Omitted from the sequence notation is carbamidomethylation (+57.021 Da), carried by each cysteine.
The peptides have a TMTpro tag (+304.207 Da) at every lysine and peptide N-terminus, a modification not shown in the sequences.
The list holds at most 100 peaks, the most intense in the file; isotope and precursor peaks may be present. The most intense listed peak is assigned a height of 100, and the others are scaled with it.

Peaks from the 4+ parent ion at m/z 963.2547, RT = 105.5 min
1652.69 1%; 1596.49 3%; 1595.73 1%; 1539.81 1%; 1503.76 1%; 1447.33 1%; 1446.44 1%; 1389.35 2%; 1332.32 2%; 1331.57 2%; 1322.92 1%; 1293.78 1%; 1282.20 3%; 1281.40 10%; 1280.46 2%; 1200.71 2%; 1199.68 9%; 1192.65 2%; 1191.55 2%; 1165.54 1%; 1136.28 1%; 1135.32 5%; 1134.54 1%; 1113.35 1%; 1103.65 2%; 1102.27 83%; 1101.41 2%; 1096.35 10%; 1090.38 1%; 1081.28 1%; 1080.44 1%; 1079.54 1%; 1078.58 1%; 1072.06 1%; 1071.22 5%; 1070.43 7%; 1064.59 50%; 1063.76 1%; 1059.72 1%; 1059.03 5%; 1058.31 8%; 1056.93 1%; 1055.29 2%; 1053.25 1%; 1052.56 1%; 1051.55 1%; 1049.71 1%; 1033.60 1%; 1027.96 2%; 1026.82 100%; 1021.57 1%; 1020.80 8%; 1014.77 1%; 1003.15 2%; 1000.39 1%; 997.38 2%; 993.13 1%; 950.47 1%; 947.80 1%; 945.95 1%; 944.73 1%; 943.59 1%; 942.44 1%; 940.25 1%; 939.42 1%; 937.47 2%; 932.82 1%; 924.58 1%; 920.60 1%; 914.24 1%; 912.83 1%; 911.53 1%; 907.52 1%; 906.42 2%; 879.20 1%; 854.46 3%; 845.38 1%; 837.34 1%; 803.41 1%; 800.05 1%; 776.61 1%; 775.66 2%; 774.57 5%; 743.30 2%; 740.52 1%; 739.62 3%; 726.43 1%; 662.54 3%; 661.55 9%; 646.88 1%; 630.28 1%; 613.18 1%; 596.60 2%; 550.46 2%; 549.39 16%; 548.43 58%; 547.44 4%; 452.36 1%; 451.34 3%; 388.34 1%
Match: AADCDLQITNAQTKEEYTDDNALIPK
Assignment confidence: 99%
Calculated monoisotopic mass: 3848.9924 Da
Matched intensity: 21%
Cleavages seen: 6 of 25
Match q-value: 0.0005
Organism: Homo sapiens
What each peak is: {"451.34": "y1", "452.36": "y1 isotope", "548.43": "y2", "549.39": "y2 isotope", "661.55": "y3", "662.54": "y3 isotope", "739.62": "b11++", "774.57": "y4", "775.66": "y4 isotope", "1070.43": "b14++"}

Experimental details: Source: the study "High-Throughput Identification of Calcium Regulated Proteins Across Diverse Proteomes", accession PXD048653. The sample derives from Homo sapiens. Proteome integral solubility alteration (PISA) thermal stability assays were used to find proteins whose thermostability changes with calcium, across human cell lysate, yeast lysate and mouse mitochondria. In these runs, HEK293T lysates treated with EGTA, calcium, magnesium or calcium plus magnesium were heated over a 42-62 °C gradient, and the soluble fractions were TMTpro-multiplexed and fractionated. Sample conditions: strain: HEK293T; material: cell lysate, soluble fraction after heating; treatment: thermal gradient 42-62 °C (PISA); fraction: 2. The proteins underwent trypsin digestion. Data were collected with CID fragmentation on Orbitrap Eclipse. Expect fragment mass errors of up to 0.5 m/z.